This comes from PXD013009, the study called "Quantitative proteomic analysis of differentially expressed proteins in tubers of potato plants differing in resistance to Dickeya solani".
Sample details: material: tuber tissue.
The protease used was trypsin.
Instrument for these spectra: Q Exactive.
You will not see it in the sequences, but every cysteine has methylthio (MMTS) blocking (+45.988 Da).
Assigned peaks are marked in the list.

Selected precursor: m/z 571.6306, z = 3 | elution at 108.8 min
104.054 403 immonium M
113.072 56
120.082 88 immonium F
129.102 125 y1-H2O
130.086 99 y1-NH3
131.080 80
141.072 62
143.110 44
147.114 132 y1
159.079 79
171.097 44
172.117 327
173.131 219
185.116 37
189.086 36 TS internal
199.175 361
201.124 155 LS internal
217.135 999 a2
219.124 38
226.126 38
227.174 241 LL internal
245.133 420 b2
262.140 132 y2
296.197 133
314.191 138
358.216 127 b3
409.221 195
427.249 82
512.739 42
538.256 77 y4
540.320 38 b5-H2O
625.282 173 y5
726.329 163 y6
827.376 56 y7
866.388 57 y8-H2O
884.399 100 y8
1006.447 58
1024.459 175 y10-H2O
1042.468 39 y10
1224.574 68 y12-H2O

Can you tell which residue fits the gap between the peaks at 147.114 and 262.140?
The step is 115.026; aspartate (D) has residue mass 115.027 and matches it.

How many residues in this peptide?
Peptide length = 16 residues.

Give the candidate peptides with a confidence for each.
#1 MLLLSLGTGTTSEFDK (confidence 0.99)

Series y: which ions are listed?
y1, y2, y4, y5, y6, y7, y8 and y10.

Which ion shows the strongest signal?
For m/z 217.135, the assignment is a2: the first 2 residues (ML), charge 1+, minus CO.